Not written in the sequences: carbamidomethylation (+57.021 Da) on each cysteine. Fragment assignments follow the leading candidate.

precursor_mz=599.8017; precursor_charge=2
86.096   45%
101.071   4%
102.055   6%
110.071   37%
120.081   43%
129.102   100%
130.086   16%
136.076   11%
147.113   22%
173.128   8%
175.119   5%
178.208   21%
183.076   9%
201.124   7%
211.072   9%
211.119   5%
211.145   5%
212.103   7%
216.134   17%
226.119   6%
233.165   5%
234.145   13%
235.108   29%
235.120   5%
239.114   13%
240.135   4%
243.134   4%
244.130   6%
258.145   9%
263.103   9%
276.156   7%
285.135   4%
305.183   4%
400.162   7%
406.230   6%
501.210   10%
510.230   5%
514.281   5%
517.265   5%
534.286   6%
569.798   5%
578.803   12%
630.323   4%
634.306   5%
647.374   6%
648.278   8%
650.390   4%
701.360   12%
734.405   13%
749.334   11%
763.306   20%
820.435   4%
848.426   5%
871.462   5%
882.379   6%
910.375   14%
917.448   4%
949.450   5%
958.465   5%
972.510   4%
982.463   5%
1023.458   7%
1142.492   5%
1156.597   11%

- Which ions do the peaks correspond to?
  {"y1 +K": 147.113, "y2 +S": 234.145, "y3 +A": 305.183, "y4 +T": 406.230, "y5 +Q": 534.286, "y6 +I": 647.374, "y7 +S": 734.405, "y8 +H": 871.462, "y9 +T": 972.510, "y1-H2O": 129.102, "y1-NH3": 130.086, "y2-H2O": 216.134, "y5-NH3": 517.265, "imm(L/I)": 86.096, "imm(Q)": 101.071, "imm(H)": 110.071}

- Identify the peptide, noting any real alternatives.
  (ac)-PSTHSIQTASK
Probability: 90%

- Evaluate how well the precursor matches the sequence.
  Error -8.4 ppm vs. calculated m/z 599.8068.

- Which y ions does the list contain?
  y1, y2, y3, y4, y5, y6, y7, y8 and y9.

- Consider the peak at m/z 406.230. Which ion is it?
  The ion at m/z 406.230 is y4, corresponding to the last 4 residues (TASK), charge 1+.